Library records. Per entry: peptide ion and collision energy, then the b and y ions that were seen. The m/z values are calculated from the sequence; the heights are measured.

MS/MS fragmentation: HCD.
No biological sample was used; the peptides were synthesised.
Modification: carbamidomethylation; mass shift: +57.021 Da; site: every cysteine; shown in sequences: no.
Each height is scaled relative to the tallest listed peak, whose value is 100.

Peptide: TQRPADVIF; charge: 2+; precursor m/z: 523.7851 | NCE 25
166.086 34 y1
279.170 14 y2
335.169 5 b6^2+
384.704 29 b7^2+
386.215 3 b3
441.246 17 b8^2+
669.331 17 b6
768.400 100 b7
817.457 2 y7
881.484 44 b8

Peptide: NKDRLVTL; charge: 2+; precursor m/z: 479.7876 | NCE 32
132.102 32 y1
233.150 72 y2
243.145 4 b2
257.640 6 b4^2+
314.182 12 b5^2+
332.218 2 y3
358.172 5 b3
363.716 17 b6^2+
414.240 22 b7^2+
422.766 29 y7^2+
514.273 11 b4
601.403 20 y5
627.357 21 b5
716.430 100 y6
726.426 63 b6
827.473 11 b7
844.525 12 y7

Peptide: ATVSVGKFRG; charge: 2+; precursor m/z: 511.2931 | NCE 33
173.092 21 b2
232.140 2 y2
282.666 4 y5^2+
332.200 7 y6^2+
359.193 9 b4
375.716 29 y7^2+
379.209 6 y3
425.251 24 y8^2+
475.775 10 y9^2+
507.304 6 y4
564.325 75 y5
663.394 36 y6
750.426 100 y7
849.494 35 y8

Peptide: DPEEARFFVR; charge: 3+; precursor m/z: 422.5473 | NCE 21
175.119 2 y1
213.087 10 b2
274.187 3 y2
342.130 6 b3
349.659 1 b6^2+
362.716 7 y5^2+
398.235 25 y6^2+
421.256 3 y3
462.756 31 y7^2+
471.172 2 b4
527.277 100 y8^2+
568.324 3 y4
575.804 19 y9^2+

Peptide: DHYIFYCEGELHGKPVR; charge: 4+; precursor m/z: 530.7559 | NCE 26
175.119 3 y1
253.093 7 b2
338.658 1 b5^2+
347.211 6 y6^2+
371.240 7 y3
403.753 6 y7^2+
416.156 15 b3
420.190 5 b6^2+
427.884 24 y11^3+
468.275 3 y8^2+
482.238 12 y12^3+
496.785 70 y9^2+
499.335 1 y4
500.205 2 b7^2+
529.241 35 b4
531.261 5 y13^3+
556.357 9 y5
561.307 95 y10^2+
623.310 4 y15^3+
641.322 100 y11^2+
676.309 63 b5
693.415 5 y6
722.854 22 y12^2+
796.388 1 y13^2+
806.500 2 y7
839.372 22 b6
999.403 3 b7

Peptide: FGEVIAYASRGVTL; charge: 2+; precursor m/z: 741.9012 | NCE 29
132.102 3 y1
205.097 23 b2
233.150 27 y2
334.140 70 b3
433.208 44 b4
545.341 5 y5
546.292 9 b5
576.296 5 b11^2+
617.329 7 b6
632.373 16 y6
703.410 32 y7
780.393 2 b7
866.473 58 y8
937.510 100 y9
1050.594 58 y10
1094.563 4 b10
1149.663 14 y11
1151.584 5 b11
1250.653 16 b12
1278.705 2 y12
1335.727 2 y13

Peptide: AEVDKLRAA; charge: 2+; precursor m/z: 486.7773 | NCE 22
201.087 56 b2
300.155 14 b3
317.193 11 y3
337.203 10 y6^2+
386.737 100 y7^2+
406.735 20 b7^2+
415.182 15 b4
430.277 24 y4
442.253 16 b8^2+
451.259 21 y8^2+
558.372 24 y5
656.361 7 b6
673.399 57 y6
772.468 44 y7

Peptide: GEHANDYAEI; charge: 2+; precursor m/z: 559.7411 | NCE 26
132.102 46 y1
261.145 13 y2
324.130 4 b3
332.182 3 y3
394.154 6 b7^2+
395.167 5 b4
429.672 11 b8^2+
494.194 10 b9^2+
509.210 4 b5
624.237 15 b6
787.301 47 b7
858.338 100 b8
987.380 93 b9

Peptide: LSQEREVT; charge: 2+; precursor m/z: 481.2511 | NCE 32
120.066 18 y1
201.123 10 b2
372.188 13 b6^2+
633.320 21 y5
743.368 39 b6
761.379 39 y6
848.411 100 y7

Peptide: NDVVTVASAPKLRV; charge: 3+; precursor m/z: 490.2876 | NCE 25
230.077 37 b2
306.713 2 y5^2+
329.146 26 b3
385.748 3 y7^2+
421.266 12 y8^2+
428.214 2 b4
470.801 17 y9^2+
521.324 69 y10^2+
570.859 100 y11^2+
612.419 9 y5
620.393 41 y12^2+
677.906 10 y13^2+
770.488 6 y7
841.525 7 y8
940.594 2 y9
1041.641 2 y10

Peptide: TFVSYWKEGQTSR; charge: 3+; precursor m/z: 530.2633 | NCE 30
175.119 4 y1
249.123 49 b2
348.192 4 b3
363.199 5 y3
403.212 12 y7^2+
491.257 3 y4
496.251 29 y8^2+
548.279 30 y5
577.783 21 y9^2+
621.299 74 y10^2+
670.833 100 y11^2+
677.321 52 y6
744.367 10 y12^2+
805.416 42 y7
991.496 21 y8
1154.559 4 y9
1241.591 1 y10

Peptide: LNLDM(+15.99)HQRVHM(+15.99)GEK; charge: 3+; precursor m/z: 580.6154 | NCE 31
147.113 14 y1
228.134 62 b2
276.155 2 y2
333.177 8 y3
341.218 2 b3
436.724 3 y7^2+
456.245 2 b4
480.212 7 y4
500.753 11 y8^2+
562.287 3 b9^2+
569.283 20 y9^2+
603.281 2 b5
617.271 6 y5
630.817 2 b10^2+
642.800 25 y10^2+
700.314 54 y11^2+
716.340 10 y6
732.845 2 b12^2+
740.340 2 b6
756.856 100 y12^2+
797.367 9 b13^2+
813.877 83 y13^2+
872.441 2 y7

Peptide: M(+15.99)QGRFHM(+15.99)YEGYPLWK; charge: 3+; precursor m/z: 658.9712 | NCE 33
147.113 100 y1
276.101 11 b2
333.192 86 y2
387.179 46 b6^2+
460.697 43 b7^2+
542.229 13 b8^2+
543.329 60 y4
606.750 24 b9^2+
635.261 76 b10^2+
636.292 14 b5
716.792 54 b11^2+
763.414 36 y6
765.319 7 b12^2+
773.351 33 b6
821.861 8 b13^2+
850.406 8 y13^2+
892.456 18 y7
920.387 6 b7
1055.520 22 y8

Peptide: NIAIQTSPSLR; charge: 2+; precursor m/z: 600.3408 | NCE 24
175.119 3 y1
228.134 81 b2
299.171 92 b3
375.235 1 y3
394.717 8 y7^2+
412.255 27 b4
451.259 5 y8^2+
472.288 23 y4
486.777 6 y9^2+
540.314 6 b5
543.319 4 y10^2+
559.320 27 y5
641.362 6 b6
660.367 52 y6
728.394 2 b7
788.426 92 y7
901.510 56 y8
972.547 100 y9